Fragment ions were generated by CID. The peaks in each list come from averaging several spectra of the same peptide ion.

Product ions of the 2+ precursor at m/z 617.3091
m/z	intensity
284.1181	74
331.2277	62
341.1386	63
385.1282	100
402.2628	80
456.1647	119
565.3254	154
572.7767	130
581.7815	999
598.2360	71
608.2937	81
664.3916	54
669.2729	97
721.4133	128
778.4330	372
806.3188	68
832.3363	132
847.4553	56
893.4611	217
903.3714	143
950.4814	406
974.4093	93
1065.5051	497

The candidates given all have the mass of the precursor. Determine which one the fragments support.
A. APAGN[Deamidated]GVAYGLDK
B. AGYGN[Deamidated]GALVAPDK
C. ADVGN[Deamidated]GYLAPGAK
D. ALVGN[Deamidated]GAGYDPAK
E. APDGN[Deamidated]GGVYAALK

Answer: E
Totals of matched b and y ions: 2 for A, 1 for B, 1 for C, 1 for D and 17 for E.

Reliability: 0.99
Fragment matches: 331.2277 = y(3), 402.2628 = y(4), 565.3254 = y(5), 664.3916 = y(6), 721.4133 = y(7), 778.4330 = y(8), 893.4611 = y(9), 950.4814 = y(10), 1065.5051 = y(11), 581.7815 = y(12)++, 284.1181 = b(3), 341.1386 = b(4), 456.1647 = b(5), 669.2729 = b(8), 832.3363 = b(9), 903.3714 = b(10), 974.4093 = b(11), 572.7767 = y(12)-H2O++, 608.2937 = precursor-H2O++, 385.1282 = internal PDGN[Deamidated]